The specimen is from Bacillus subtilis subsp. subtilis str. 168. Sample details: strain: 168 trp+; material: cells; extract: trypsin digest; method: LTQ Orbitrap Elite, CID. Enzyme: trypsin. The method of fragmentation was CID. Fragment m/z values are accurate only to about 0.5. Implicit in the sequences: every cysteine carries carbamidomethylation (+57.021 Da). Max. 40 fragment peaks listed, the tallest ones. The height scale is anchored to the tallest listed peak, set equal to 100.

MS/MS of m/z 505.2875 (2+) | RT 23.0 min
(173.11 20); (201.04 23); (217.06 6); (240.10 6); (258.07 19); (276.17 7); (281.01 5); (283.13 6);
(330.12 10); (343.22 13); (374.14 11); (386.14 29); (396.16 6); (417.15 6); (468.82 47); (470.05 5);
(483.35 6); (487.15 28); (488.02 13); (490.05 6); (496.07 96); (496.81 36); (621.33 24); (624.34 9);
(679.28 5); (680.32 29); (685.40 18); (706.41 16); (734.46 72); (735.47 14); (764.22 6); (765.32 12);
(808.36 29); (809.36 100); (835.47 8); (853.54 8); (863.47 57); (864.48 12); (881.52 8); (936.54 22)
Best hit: RTLSYIEK
How sure: probable, 95%
Formula: C45H76N12O14; Calculated mass: 1008.5604 Da; Share of listed intensity explained: 41%; Cleavages seen: 5 of 7; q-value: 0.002; Precursor neutral mass: 1008.560 Da
Annotation: b2-H2O+ (240.10), b2+ (258.07), y2+ (276.17), a3+ (343.22), prec-H2O++ (496.07), b5+ (621.33), a6+ (706.41), b6+ (734.46), b6+ isotope (735.47), y7-H2O+ or a7+ (835.47), y7+ (853.54), b7+ (863.47), b7+ isotope (864.48)